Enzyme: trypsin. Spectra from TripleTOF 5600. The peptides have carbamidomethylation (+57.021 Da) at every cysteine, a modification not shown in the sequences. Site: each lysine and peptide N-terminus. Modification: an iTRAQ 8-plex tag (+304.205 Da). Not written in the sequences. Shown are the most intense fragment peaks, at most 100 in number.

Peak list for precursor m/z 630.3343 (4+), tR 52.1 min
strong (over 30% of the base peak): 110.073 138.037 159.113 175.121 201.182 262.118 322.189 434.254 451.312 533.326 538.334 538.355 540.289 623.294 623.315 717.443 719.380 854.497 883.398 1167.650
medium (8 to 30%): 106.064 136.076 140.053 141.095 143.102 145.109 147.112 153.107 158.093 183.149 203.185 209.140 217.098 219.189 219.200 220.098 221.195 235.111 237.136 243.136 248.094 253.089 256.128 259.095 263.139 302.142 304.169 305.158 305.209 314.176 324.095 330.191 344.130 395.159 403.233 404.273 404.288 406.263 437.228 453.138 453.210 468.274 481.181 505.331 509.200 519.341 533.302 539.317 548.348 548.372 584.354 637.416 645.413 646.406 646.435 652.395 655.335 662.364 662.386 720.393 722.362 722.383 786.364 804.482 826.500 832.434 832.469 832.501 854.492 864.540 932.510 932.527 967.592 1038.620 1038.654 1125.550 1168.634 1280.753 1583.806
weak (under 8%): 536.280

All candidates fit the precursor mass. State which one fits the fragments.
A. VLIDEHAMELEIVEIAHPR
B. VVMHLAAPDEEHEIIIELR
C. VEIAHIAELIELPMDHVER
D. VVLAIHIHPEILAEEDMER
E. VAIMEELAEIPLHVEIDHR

Choice C, VEIAHIAELIELPMDHVER. Match counts for b and y ions: 3 for A, 2 for B, 16 for C, 2 for D and 3 for E.

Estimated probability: 99%
Assignments:
110.073,imm. H
158.093,y1-NH3
175.121,y1
322.189,int IAH
344.130,int PMD
403.233,y3
404.288,b1
505.331,a2
533.326,b2
540.289,y4
646.406,b3
717.443,b4
786.364,y6
854.497,b5
883.398,y7
932.527,b14 2+
967.592,b6
1038.620,b7
1125.550,y9
1167.650,b8
1280.753,b9